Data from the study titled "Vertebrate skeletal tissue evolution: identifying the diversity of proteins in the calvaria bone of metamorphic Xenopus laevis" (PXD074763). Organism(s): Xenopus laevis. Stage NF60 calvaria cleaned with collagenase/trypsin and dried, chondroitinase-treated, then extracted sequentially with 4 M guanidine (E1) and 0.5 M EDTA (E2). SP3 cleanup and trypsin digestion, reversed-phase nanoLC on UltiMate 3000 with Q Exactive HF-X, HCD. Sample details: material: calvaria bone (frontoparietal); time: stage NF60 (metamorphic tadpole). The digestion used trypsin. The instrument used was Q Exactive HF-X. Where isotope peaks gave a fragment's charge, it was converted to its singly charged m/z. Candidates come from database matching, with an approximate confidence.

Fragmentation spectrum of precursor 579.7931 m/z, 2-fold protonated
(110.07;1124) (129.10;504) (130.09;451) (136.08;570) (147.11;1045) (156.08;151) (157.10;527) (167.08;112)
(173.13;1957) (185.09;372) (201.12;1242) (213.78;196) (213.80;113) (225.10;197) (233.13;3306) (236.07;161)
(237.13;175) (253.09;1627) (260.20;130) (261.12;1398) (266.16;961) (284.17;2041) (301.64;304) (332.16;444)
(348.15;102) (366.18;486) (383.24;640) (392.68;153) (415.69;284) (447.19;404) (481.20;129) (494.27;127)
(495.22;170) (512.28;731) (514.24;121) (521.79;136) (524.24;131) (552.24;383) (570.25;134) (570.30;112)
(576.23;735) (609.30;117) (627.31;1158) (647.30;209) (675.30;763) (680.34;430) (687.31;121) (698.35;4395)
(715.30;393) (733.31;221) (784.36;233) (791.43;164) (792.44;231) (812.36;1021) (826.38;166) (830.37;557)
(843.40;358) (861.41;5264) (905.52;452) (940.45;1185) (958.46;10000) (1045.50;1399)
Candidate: ISPYADEVHK (0.70); else LSPYADEVHK (0.30)
Precursor neutral mass: 1157.572 Da
Peak labels (top candidate):
| m/z | ion |
|---|---|
| 110.07 | immonium H |
| 129.10 | y1-H2O |
| 130.09 | y1-NH3 |
| 136.08 | immonium Y |
| 147.11 | y1 |
| 157.10 | internal SP-CO |
| 167.08 | internal SP-H2O |
| 173.13 | a2 |
| 185.09 | internal SP |
| 201.12 | b2 |
| 233.13 | internal PY-CO |
| 237.13 | internal VH |
| 261.12 | internal PY |
| 266.16 | y2-H2O |
| 284.17 | y2 |
| 332.16 | internal PYA |
| 348.15 | internal SPY |
| 366.18 | internal EVH |
| 383.24 | y3 |
| 447.19 | internal PYAD |
| 481.20 | internal DEVH |
| 494.27 | y4-H2O |
| 512.28 | y4 |
| 514.24 | y9-H2O^2 |
| 576.23 | internal PYADE |
| 609.30 | y5-H2O |
| 627.31 | y5 |
| 647.30 | b6 |
| 675.30 | internal PYADEV |
| 680.34 | y6-H2O |
| 698.35 | y6 |
| 843.40 | y7-H2O |
| 861.41 | y7 |
| 940.45 | y8-H2O |
| 958.46 | y8 |
| 1045.50 | y9 |